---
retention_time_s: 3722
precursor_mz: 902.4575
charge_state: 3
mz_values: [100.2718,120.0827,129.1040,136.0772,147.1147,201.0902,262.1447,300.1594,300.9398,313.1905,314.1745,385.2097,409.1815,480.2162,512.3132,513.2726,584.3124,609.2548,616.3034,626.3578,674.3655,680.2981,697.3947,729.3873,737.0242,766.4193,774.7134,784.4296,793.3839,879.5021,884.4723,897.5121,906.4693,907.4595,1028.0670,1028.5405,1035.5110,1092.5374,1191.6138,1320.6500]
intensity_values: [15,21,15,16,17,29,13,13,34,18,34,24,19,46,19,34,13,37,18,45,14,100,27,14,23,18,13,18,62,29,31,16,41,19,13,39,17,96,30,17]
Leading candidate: AEIAQIASISASNEEVGELIAEAM(+15.99)DK (99%)
Mass error: +14.5 ppm
Share of listed intensity explained: 79%
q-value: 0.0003
Measured neutral mass: 2704.351 Da
Residues the ladder does not order: A1-E2, S10-E14
Fragment ions: 129.1040 y1-H2O+, 147.1147 y1+, 201.0902 b2+, 262.1447 y2+, 300.1594 GEL internal, 313.1905 IAQ internal, 314.1745 b3+, 385.2097 b4+, 409.1815 y3+, 480.2162 y4+, 513.2726 b5+, 609.2548 y5+, 616.3034 y6-CH4SO+, 626.3578 b6+, 680.2981 y6+, 697.3947 b7+, 729.3873 y7-CH4SO+, 766.4193 b8-H2O+, 784.4296 b8+, 793.3839 y7+, 879.5021 b9-H2O+, 897.5121 b9+, 906.4693 y8+, 1028.5405 y10-CH4SO+, 1035.5110 y9+, 1092.5374 y10+, 1191.6138 y11+, 1320.6500 y12+

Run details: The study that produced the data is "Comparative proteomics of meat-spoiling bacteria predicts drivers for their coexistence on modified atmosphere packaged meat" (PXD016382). For digestion, trypsin was used. Mass spectrometer Q Exactive HF-X, fragmentation HCD.